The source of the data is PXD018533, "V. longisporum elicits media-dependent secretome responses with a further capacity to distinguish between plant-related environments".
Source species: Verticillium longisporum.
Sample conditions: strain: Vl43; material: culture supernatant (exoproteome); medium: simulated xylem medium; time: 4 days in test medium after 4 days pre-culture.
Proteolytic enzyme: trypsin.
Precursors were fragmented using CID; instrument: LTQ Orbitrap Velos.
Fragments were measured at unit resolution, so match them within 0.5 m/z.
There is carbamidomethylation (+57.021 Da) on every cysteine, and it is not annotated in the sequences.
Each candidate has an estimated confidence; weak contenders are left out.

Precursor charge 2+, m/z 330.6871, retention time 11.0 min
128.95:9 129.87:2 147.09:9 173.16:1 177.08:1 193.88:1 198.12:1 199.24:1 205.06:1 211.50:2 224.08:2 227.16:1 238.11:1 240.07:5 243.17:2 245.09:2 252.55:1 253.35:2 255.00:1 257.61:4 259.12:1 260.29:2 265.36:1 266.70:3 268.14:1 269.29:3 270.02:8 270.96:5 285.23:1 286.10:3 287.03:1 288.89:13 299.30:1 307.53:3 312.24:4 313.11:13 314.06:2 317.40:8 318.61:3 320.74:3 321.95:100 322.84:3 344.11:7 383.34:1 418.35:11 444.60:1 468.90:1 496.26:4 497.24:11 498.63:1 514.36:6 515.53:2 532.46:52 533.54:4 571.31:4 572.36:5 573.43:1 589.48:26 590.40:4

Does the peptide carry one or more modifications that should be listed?
No modifications to list.

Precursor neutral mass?
It is 659.360 Da, since (m/z − 1.00728) × 2 gives that value.

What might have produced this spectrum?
{"AGNTGLK": "99%"}

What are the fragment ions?
y1 at 147.09, y2 at 260.29, y3 at 317.40, y4 at 418.35, y5 at 532.46, y6 at 589.48, b2 at 128.95, b4 at 344.11, y6-H2O at 571.31, y6-NH3 at 572.36, b6-H2O at 496.26, b6-NH3 at 497.24, p-H2O++ at 321.95, y5 isotope at 533.54, y6-NH3 isotope at 573.43, y6 isotope at 590.40

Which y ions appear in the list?
y1, y2, y3, y4, y5 and y6.

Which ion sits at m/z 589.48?
The signal at m/z 589.48 is annotated y6: the last 6 residues (GNTGLK), charge 1+.